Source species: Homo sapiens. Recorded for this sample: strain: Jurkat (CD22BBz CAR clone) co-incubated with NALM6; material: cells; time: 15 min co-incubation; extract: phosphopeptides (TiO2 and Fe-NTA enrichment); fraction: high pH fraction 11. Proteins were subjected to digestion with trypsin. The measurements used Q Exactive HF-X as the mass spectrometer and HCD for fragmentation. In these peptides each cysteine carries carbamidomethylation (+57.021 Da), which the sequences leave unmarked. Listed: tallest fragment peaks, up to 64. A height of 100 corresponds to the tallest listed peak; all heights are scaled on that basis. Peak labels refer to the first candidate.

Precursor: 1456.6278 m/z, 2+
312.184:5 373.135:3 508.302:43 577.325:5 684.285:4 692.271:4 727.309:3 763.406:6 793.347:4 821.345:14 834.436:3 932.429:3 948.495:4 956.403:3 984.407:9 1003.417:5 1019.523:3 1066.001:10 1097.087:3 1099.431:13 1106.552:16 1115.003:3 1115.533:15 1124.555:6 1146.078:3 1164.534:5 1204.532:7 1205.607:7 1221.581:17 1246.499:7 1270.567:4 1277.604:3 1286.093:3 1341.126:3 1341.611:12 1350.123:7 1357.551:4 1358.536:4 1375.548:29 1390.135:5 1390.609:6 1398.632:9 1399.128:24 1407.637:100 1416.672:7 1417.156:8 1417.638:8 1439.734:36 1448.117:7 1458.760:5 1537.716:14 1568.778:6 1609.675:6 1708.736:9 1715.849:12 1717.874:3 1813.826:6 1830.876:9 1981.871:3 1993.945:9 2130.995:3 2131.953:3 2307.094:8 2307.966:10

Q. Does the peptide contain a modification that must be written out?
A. Yes. Reportable: phosphorylation on S20 and a heavy SILAC label on R24.

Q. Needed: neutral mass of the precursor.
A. 2911.241 Da, the result of (m/z minus 1.00728) times 2.

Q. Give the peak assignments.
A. y2 at 312.184, y4 at 508.302, y7 at 932.429, y10 at 1204.532, y13 at 1537.716, y15 at 1813.826, y18++ at 1115.003, y19++ at 1164.534, y21++ at 1270.567, y23++ at 1399.128, b3 at 373.135, b6 at 684.285, b7 at 821.345, b8 at 984.407, b9 at 1099.431, b10 at 1246.499, b11 at 1375.548, b13 at 1609.675, b14 at 1708.736, y5-H3PO4 at 577.325, y6-H3PO4 at 763.406, y7-H3PO4 at 834.436, y8-H3PO4 at 948.495, y9-H3PO4 at 1019.523, y10-H3PO4 at 1106.552, y11-H3PO4 at 1205.607, y13-H3PO4 at 1439.734, y14-H3PO4 at 1568.778, y15-H3PO4 at 1715.849, y16-H3PO4 at 1830.876, y16-NH3++ at 956.403, y17-H3PO4 at 1993.945, y18-H3PO4 at 2130.995, y18-H3PO4++ at 1066.001, y19-H3PO4++ at 1115.533, y21-H3PO4++ at 1221.581, y22-H3PO4++ at 1286.093, y23-H3PO4++ at 1350.123, y23-NH3++ at 1390.609, b11-H2O at 1357.551, b11-NH3 at 1358.536, a7 at 793.347, parent-H3PO4++ at 1407.637, parent-NH3++ at 1448.117, internal PDVHYD at 727.309

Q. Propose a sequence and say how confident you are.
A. DQEPDVHYDFEPHVSANAWS(+79.97)PVMR(+6.02) (0.99)

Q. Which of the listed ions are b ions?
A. b3, b6, b7, b8, b9, b10, b11, b13 and b14.

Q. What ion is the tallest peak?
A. m/z 1407.637, ion parent-H3PO4++, the whole peptide after loss of phosphoric acid.

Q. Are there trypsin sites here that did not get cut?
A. Missed sites: 0.